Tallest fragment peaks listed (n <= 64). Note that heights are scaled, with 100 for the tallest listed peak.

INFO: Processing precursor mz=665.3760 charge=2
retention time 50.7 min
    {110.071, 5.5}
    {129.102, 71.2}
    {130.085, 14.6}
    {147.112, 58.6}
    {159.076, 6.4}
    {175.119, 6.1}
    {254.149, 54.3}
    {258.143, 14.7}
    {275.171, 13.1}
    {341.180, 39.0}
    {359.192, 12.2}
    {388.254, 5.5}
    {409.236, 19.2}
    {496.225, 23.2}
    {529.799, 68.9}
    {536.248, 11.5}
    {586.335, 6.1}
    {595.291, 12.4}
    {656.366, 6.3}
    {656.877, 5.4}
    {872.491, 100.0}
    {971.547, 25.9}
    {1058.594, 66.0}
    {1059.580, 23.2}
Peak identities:
| m/z | ion |
|---|---|
| 129.102 | y1-18 |
| 130.085 | y1-17 |
| 147.112 | y1 |
| 159.076 | b2 |
| 254.149 | b3-18 |
| 258.143 | y2-17 |
| 275.171 | y2 |
| 341.180 | b4-18 |
| 359.192 | b4 |
| 388.254 | y3 |
| 529.799 | y9^2+ |
| 586.335 | y10^2+ |
| 656.366 | precursor-18^2+ |
| 872.491 | y7 |
| 971.547 | y8 |
| 1058.594 | y9 |
Leading candidate: GTLSVNQNKLQK [very strong, 99%]
Molecular formula: C56H100N18O19
Calculated mass: 1328.7412 Da
Precursor error: -2.8 ppm
Precursor neutral mass: 1328.737 Da
Stretches of unproven order: G1-T2, N6-K9

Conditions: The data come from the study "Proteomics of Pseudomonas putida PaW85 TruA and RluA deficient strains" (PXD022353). Taxonomy: Pseudomonas putida KT2440. Recorded for this sample: strain: PaW85 (KT2440 isogenic); material: whole cells; genotype: rluA deletion; medium: M9 glucose + casamino acids; time: mid-log phase. Cleavage enzyme: trypsin. What were the spectra measured on? LTQ Orbitrap XL.